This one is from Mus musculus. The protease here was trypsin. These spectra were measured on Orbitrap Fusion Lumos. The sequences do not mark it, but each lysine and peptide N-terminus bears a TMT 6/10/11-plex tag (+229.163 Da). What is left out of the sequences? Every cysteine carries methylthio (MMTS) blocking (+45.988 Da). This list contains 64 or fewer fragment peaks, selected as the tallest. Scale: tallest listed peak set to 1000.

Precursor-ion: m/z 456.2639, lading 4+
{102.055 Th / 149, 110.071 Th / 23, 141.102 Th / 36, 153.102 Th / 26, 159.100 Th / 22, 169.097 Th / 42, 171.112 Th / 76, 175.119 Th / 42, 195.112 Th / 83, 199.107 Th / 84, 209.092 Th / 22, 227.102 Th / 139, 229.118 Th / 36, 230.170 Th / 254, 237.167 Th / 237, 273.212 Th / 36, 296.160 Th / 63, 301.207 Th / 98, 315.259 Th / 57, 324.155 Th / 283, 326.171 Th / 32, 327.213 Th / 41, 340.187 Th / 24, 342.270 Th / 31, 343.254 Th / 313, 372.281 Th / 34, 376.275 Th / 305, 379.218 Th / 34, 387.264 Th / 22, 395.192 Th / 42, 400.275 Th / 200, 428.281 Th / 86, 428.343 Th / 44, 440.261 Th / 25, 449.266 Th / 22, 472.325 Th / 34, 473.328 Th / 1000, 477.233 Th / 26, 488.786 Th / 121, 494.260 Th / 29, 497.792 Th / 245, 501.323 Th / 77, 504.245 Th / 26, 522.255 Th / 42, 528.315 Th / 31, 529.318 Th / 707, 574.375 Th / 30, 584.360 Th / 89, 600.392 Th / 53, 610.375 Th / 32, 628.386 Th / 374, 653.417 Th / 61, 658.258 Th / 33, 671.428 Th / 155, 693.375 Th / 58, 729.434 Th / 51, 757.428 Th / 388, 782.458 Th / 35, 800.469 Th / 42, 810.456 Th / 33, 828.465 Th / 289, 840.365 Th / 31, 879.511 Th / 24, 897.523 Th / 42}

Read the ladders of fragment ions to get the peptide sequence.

Precursor neutral mass is 1821.026 Da (m/z 456.2639, charge state 4+).

y series, C-terminal residue first, counted from water plus a proton (19.018):
y1 376.275: +357.257 = K(+229.16)
y2 473.328: +97.053 = P
y3 574.375: +101.047 = T
y4 671.428: +97.053 = P
y5 800.469: +129.041 = E
y6 897.523: +97.054 = P
What remains between the final y ion and the whole peptide (MH+)? 924.51 = an open gap

b series, read from the N-terminus, beginning at a proton (1.007):
b1 301.207: +300.200 = A with the terminal +229.16
b2 400.275: +99.068 = V
b3 529.318: +129.043 = E
b4 628.386: +99.068 = V
b5 757.428: +129.042 = E
b6 828.465: +71.037 = A

The complement of y 897.523 lies 97.05 from b 828.465: P

AVEVEAPPEPTPK, calculated mass 1821.029 Da, is the peptide that was matched.

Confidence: secure
Ion assignments:
imm. E	102.06
internal AP-CO	141.10
internal AP	169.10
internal PT-CO	171.11
internal PP	195.11
internal PT	199.11
internal PE-H2O	209.09
internal PE	227.10
internal VE	229.12
cleaved tag	230.17
y2++	237.17
a1	273.21
internal PTP	296.16
b1	301.21
internal PPE	324.16
y4-H2O++	327.21
a2	372.28
y1	376.28
internal EAPP	395.19
b2	400.28
y6-H2O++	440.26
y6++	449.27
y2	473.33
y7-H2O++	488.79
y7++	497.79
a3	501.32
internal PPEPT	522.26
b3	529.32
y3	574.38
a4	600.39
b4-H2O	610.38
b4	628.39
y4-H2O	653.42
y4	671.43
a5	729.43
b5	757.43
y5-H2O	782.46
y5	800.47
b6-H2O	810.46
b6	828.47
y6-H2O	879.51
y6	897.52